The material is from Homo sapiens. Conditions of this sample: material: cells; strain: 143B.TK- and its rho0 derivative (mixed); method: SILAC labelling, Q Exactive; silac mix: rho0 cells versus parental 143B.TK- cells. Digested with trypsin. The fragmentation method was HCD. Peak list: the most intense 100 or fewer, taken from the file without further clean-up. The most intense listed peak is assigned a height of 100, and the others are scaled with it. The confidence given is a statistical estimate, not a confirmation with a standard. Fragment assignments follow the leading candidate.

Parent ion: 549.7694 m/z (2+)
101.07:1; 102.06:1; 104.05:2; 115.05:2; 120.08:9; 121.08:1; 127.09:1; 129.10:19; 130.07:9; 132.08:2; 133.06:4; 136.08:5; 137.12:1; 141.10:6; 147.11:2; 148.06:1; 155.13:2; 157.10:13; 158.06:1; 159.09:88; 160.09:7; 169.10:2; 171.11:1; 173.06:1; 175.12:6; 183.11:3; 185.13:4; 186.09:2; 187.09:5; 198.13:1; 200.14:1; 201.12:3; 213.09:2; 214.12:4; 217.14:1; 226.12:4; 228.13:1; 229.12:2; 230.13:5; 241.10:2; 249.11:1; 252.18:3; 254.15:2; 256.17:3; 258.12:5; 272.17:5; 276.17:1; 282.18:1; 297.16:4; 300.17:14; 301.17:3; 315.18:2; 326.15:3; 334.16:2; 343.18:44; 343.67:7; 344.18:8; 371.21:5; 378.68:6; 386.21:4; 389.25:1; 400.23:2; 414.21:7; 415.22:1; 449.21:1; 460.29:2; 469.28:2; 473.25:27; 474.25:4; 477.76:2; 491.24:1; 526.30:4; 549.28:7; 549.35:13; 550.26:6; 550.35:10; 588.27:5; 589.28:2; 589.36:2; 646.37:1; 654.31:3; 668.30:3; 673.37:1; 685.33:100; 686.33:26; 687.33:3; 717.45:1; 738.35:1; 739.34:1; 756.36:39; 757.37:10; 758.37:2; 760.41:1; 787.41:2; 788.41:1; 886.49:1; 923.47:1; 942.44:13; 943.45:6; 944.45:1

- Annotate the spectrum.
  y1 175.12; y3 386.21; y4 473.25; y5 588.27; y6 685.33; y7 756.36; y7++ 378.68; y8 942.44; b1 157.10; b2 343.18; b3 414.21; y6-NH3 668.30; y6-H2O++ 334.16; y7-H2O 738.35; y7-NH3 739.34; a1 129.10; a2 315.18; int. AP-CO 141.10; int. AP 169.10; int. PD 213.09; int. WA-CO 230.13; int. WA 258.12; imm(W) 159.09; imm(W) 13C 160.09; b2 13C 344.18; b3 13C 415.22; y4 13C 474.25; y5 13C 589.28; y6 13C 686.33; y6 13C2 687.33; y7 13C 757.37; y7 13C2 758.37; y8 13C 943.45; y8 13C2 944.45

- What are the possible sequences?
  (carb)-LWAPDSPNR
Confidence in the match: confident, 99%
Competing matches: n/a